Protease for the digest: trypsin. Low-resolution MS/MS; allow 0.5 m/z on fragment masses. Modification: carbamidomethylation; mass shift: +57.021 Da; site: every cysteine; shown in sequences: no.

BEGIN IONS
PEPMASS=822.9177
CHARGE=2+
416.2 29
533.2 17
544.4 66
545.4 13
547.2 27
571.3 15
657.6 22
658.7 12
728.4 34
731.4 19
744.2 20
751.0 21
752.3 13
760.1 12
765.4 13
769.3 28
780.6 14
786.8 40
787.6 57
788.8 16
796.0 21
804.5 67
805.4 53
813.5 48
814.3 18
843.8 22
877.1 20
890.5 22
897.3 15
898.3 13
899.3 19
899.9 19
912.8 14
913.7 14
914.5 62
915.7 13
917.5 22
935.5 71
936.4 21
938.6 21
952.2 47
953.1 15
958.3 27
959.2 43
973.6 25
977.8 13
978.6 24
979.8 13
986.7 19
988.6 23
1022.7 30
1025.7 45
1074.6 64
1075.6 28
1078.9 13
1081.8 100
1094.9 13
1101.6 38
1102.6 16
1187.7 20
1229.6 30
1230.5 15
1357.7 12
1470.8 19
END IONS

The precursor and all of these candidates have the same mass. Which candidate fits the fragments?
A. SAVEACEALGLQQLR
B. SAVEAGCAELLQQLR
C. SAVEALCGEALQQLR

Answer C: SAVEALCGEALQQLR.

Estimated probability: 99%
Fragment matches: 416.2 (y3), 544.4 (y4), 545.4 (y4 iso1), 571.3 (b6), 728.4 (y6), 731.4 (b7), 744.2 (y13^2+), 914.5 (y8), 915.7 (y8 iso1), 917.5 (b9), 1074.6 (y9), 1075.6 (y9 iso1), 1101.6 (b11), 1102.6 (b11 iso1), 1187.7 (y10), 1229.6 (b12), 1230.5 (b12 iso1), 1357.7 (b13), 1470.8 (b14)